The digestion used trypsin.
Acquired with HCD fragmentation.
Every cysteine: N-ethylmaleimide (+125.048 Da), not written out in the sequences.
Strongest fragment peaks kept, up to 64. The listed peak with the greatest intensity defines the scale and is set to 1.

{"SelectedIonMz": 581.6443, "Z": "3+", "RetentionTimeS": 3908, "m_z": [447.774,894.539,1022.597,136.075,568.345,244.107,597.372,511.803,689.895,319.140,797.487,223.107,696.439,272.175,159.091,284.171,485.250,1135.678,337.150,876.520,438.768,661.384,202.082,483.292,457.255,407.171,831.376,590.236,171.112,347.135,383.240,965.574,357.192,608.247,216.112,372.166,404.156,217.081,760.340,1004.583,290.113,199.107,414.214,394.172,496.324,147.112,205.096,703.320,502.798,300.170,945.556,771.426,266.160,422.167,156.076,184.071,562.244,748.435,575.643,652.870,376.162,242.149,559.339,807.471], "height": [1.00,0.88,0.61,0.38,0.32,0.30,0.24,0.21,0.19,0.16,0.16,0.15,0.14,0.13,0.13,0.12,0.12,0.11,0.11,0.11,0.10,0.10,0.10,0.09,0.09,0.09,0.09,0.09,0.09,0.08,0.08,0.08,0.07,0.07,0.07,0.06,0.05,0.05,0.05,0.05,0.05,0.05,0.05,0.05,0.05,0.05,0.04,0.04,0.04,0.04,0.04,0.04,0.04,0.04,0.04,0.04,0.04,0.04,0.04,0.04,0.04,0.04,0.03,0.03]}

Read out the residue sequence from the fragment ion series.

Neutral mass 1741.911 Da (precursor m/z 581.6443, 3+).

y ions read from the C-terminal end; the starting point is water plus a proton (19.018):
y1 147.112: +128.094 = K
y2 284.171: +137.059 = H
y3 383.240: +99.069 = V
y4 496.324: +113.084 = L/I
y5 597.372: +101.048 = T
y6 696.439: +99.067 = V
y7 797.487: +101.048 = T
y8 894.539: +97.052 = P
y9 965.574: +71.035 = A
y10 1022.597: +57.023 = G
y11 1135.678: +113.081 = L/I
Remainder from the last y ion to MH+: 607.24 = a gap that this step does not resolve

b series (read from the N-terminus; start 1.007, a proton):
b(n) 202.082: +201.075 = a gap that fits N + S (order open)
b(n) 422.167: +220.085 = a gap that fits G + Y (order open)
b(n) 608.247: +186.080 = W

These singly charged ions give only part of the sequence: <gap 201.075><gap 220.085>WLGAPTVTLVHK. L stands for leucine or isoleucine, which have the same mass.

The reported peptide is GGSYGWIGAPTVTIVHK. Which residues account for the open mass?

- GGS: calculated 201.075, observed 201.075
- YG: calculated 220.085, observed 220.085
Its calculated mass is 1741.915 Da, and the precursor gives 1741.911.

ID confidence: 99%
Fragment assignments:
136.08	immonium Y
147.11	y1
159.09	immonium W
171.11	int IG
184.07	b3-H2O
199.11	int PT
202.08	b3
216.11	int GW-CO
242.15	int IGA
244.11	int GW
266.16	y2-H2O
272.18	int WI-CO
284.17	y2
300.17	int WI
347.14	b4-H2O
357.19	int GWI
383.24	y3
394.17	a5
404.16	b5-H2O
407.17	int YGW
414.21	int GWIG
422.17	b5
438.77	y8-H2O²⁺
447.77	y8²⁺
483.29	y9²⁺
496.32	y4
502.80	y10-H2O²⁺
511.80	y10²⁺
559.34	y11-H2O²⁺
568.35	y11²⁺
575.64	parent-H2O³⁺
590.24	b6-H2O
597.37	y5
608.25	b6
652.87	y12-NH3²⁺
661.38	y12²⁺
689.90	y13²⁺
696.44	y6
703.32	b7-H2O
760.34	b8-H2O
771.43	y14²⁺
797.49	y7
831.38	b9-H2O
894.54	y8
965.57	y9
1004.58	y10-H2O
1022.60	y10
1135.68	y11